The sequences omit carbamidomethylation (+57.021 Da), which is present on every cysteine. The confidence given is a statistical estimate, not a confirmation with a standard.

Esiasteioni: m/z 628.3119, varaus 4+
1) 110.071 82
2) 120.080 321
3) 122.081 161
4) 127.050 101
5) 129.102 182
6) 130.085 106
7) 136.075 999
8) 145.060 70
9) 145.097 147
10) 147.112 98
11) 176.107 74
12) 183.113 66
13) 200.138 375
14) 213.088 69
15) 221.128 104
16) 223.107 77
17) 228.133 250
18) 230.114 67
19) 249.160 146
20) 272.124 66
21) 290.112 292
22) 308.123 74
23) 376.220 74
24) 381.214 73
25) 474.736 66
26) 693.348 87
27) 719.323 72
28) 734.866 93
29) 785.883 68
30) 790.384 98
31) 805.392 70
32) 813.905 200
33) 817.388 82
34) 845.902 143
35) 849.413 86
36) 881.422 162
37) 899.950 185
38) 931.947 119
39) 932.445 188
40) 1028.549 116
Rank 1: GSYLNITAGTM[Oxidation]EEVYKRAEYAK
Reliability: 90%
Modifications: oxidation on M11
Elemental formula: C110H172N28O37S
Matched intensity: 67%
Bonds covered: 10 of 21
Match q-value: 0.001
Protein's organism: Phaeodactylum tricornutum
Observed mass: 2509.218 Da
Explained peaks:
1) 110.071 82 (unknown)
2) 120.080 321 (unknown)
3) 122.081 161 (unknown)
4) 127.050 101 (b2-H2O)
5) 129.102 182 (y1-H2O)
6) 130.085 106 (y1-NH3)
7) 136.075 999 (immonium Y)
8) 145.060 70 (b2)
9) 145.097 147 (unknown)
10) 147.112 98 (y1)
11) 176.107 74 (unknown)
12) 183.113 66 (unknown)
13) 200.138 375 (y2-H2O)
14) 213.088 69 (unknown)
15) 221.128 104 (unknown)
16) 223.107 77 (unknown)
17) 228.133 250 (internal-LN)
18) 230.114 67 (internal-TAG)
19) 249.160 146 (unknown)
20) 272.124 66 (unknown)
21) 290.112 292 (b3-H2O)
22) 308.123 74 (b3)
23) 376.220 74 (unknown)
24) 381.214 73 (y3)
25) 474.736 66 (unknown)
26) 693.348 87 (y11^2)
27) 719.323 72 (unknown)
28) 734.866 93 (unknown)
29) 785.883 68 (unknown)
30) 790.384 98 (unknown)
31) 805.392 70 (unknown)
32) 813.905 200 (y14-CH4SO^2)
33) 817.388 82 (y13^2)
34) 845.902 143 (y14^2)
35) 849.413 86 (unknown)
36) 881.422 162 (y15^2)
37) 899.950 185 (y16-CH4SO^2)
38) 931.947 119 (y16^2)
39) 932.445 188 (y16^2 iso1)
40) 1028.549 116 (y8)

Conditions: Species: Phaeodactylum tricornutum CCAP 1055/1. Sample details: strain: CCAP 1055/1; material: cells, soluble lysate fraction; extract: anti-Rubisco co-immunoprecipitation; treatment: DSP crosslinking. The digestion used trypsin. The fragmentation method was HCD, and the measurements were made on Q Exactive.